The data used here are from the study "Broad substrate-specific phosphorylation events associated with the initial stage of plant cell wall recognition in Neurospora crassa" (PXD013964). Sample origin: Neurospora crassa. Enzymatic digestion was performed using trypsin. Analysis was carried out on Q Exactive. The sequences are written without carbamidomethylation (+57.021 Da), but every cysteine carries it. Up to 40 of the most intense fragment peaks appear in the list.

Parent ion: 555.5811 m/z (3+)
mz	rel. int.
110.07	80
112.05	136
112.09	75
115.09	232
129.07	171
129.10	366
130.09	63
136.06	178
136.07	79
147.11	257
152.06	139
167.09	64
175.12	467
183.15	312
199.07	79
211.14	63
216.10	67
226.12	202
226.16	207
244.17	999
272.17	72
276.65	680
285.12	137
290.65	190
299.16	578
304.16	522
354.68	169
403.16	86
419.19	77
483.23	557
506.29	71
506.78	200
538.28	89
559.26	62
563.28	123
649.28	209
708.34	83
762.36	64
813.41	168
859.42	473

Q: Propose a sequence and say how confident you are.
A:
1. ARDGT[Phospho]PQPLTEDER (confidence 99%)

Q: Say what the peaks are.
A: 112.09: R-17 immonium; 175.12: y1; 290.65: b6-98^2+; 304.16: y2; 354.68: b7-98^2+; 419.19: y3; 483.23: b5-98; 559.26: b10^2+; 649.28: y5; 859.42: y7

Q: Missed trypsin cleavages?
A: Missed sites: 1, after R2.